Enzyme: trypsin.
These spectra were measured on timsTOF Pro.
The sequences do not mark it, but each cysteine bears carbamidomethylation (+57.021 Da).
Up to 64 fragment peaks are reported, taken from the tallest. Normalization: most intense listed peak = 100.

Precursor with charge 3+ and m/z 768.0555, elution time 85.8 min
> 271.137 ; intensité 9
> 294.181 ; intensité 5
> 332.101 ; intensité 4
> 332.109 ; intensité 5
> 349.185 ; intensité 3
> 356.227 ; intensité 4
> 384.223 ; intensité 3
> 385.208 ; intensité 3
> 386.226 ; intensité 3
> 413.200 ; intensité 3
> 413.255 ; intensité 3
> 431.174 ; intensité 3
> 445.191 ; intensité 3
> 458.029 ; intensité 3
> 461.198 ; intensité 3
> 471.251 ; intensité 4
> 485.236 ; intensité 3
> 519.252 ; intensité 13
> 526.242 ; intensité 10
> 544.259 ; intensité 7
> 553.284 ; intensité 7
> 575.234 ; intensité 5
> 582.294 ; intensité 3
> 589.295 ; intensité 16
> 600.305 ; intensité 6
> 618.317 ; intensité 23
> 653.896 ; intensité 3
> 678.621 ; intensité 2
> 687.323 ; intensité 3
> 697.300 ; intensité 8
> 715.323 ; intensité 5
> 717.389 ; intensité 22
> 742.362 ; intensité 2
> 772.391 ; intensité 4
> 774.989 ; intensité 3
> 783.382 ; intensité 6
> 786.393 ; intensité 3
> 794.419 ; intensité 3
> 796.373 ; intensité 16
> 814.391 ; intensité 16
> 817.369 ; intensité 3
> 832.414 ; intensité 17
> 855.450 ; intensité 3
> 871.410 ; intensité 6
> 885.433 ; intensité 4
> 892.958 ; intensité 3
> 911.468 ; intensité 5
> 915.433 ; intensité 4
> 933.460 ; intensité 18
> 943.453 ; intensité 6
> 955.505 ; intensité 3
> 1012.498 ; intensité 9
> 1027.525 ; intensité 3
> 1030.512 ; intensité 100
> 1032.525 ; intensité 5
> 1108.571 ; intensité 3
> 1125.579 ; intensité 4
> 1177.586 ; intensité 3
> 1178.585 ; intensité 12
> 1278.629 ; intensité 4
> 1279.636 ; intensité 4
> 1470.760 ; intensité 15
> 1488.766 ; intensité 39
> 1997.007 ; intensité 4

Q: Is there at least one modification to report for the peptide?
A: No.

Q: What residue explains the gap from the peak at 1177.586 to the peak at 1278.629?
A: A gap of 101.043 fits threonine (T), residue mass 101.048.

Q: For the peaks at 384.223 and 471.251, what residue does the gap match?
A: The two peaks differ by 87.028; this matches serine (S), residue mass 87.032.

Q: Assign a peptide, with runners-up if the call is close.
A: GNVLSEDVPLTFPTDVVEGSAR
Confidence in the match: 0.99

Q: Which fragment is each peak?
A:
y10	1030.512
y14	1488.766
y6	618.317
y7	717.389
y9	933.460
y8	832.414
b8-18	796.373
y11(2+)	589.295
b8	814.391
b14	1470.760
y5	519.252
y10-18	1012.498
b3	271.137
b6	600.305
b7	715.323
int. SED	332.109
b11	1125.579
a4	356.227
y12+i	1279.636
b5	471.251
y12	1278.629
b4	384.223
int. SEDV	431.174
y11	1177.586
y15(2+)	794.419
a8	786.393
int. VVEG	385.208
b6-18	582.294
int. PTDV	413.200
int. LSED	445.191

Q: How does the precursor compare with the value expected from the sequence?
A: The calculated m/z comes out at 768.0569, for an error of -1.8 ppm.

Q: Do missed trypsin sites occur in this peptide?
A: Zero.

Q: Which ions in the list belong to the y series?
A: y5, y6, y7, y8, y9, y10, y11, y12, y14 and y15.